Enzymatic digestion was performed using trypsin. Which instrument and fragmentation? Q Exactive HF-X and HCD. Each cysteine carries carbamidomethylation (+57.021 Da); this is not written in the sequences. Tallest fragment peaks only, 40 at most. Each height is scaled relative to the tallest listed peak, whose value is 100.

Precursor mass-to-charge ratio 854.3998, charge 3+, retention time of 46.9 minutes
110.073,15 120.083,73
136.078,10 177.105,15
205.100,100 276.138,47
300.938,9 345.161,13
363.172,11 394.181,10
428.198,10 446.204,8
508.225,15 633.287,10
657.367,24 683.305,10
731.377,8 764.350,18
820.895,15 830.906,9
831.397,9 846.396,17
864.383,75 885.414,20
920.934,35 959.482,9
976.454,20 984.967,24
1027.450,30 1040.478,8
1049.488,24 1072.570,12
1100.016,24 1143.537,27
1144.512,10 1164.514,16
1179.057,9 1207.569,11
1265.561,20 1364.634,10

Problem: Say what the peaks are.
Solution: 394.181 y3 | 508.225 y4 | 864.383 y7 | 1027.450 y8 | 1164.514 y9 | 1265.561 y10 | 633.287 y10 2+ | 1364.634 y11 | 764.350 y12 2+ | 820.895 y13 2+ | 885.414 y14 2+ | 920.934 y15 2+ | 984.967 y16 2+ | 1049.488 y17 2+ | 1100.016 y18 2+ | 1143.537 y19 2+ | 1179.057 y20 2+ | 1207.569 y21 2+ | 205.100 b2 | 276.138 b3 | 363.172 b4 | 976.454 y16-NH3 2+ | 1040.478 y17-H2O 2+ | 345.161 b4-H2O | 177.105 a2 | 110.073 Imm-H | 120.083 Imm-F | 136.078 Imm-Y

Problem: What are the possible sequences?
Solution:
#1 FGASTEQAELYVTHYPCVNCSK	confident, 99%

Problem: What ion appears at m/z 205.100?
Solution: m/z: 205.100 | Ion: b2 | Description: the first 2 residues (FG), charge 1+

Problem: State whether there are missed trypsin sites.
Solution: No site was missed.

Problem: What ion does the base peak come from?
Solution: Identity of m/z 205.100: b2 - the first 2 residues (FG), charge 1+.